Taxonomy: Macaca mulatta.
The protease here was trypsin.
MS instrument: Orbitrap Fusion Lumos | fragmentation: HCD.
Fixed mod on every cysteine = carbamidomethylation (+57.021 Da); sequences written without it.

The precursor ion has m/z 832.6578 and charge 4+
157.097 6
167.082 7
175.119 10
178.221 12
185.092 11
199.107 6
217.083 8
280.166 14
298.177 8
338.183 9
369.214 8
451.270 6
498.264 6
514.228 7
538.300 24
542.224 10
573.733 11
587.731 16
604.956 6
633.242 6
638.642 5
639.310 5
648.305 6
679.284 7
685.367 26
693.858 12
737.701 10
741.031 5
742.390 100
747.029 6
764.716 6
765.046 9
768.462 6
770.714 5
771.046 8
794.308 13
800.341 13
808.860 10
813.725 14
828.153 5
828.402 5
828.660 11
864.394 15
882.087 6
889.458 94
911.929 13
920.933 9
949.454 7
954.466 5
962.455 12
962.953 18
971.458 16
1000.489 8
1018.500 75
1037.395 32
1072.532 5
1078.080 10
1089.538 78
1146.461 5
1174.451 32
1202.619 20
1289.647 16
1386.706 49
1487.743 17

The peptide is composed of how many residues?
It has 29 residues.

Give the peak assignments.
157.097 is internal-PS-CO; 167.082 is internal-PS-H2O; 175.119 is y1; 185.092 is internal-PS; 199.107 is internal-PT; 217.083 is b2; 280.166 is internal-PSL-H2O; 298.177 is internal-PSL; 338.183 is y2; 369.214 is internal-PSLA; 451.270 is y3; 514.228 is a5; 538.300 is y4; 542.224 is b5; 587.731 is b10++; 679.284 is b6; 685.367 is y5; 693.858 is y12++; 742.390 is y6; 747.029 is b20+++; 770.714 is b21+++; 771.046 is b21+++ 13C; 794.308 is b7; 800.341 is b14++; 813.725 is b22+++; 828.153 is p-H2O++++; 828.402 is p-NH3++++; 828.660 is p-NH3++++ 13C; 864.394 is b15++; 889.458 is y7; 911.929 is b16-H2O++; 920.933 is b16++; 962.455 is b17-H2O++; 962.953 is b17-NH3++; 971.458 is b17++; 1000.489 is y8-H2O; 1018.500 is y8; 1037.395 is b9; 1089.538 is y9; 1146.461 is a10; 1174.451 is b10; 1202.619 is y10; 1289.647 is y11; 1386.706 is y12

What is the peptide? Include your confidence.
1) TDTSHHDQDHPTLNKITPSLAEFGFSLYR (near certain, 99%)

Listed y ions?
y1, y2, y3, y4, y5, y6, y7, y8, y9, y10, y11 and y12.

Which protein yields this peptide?
Alpha-1-antitrypsin (SERPINA1, F6U0C8), residues 75 to 103 (other genes whose proteins hold it: 1).

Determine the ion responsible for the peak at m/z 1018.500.
The peak at m/z 1018.500 is assigned to y8, which represents the last 8 residues (EFGFSLYR), charge 1+.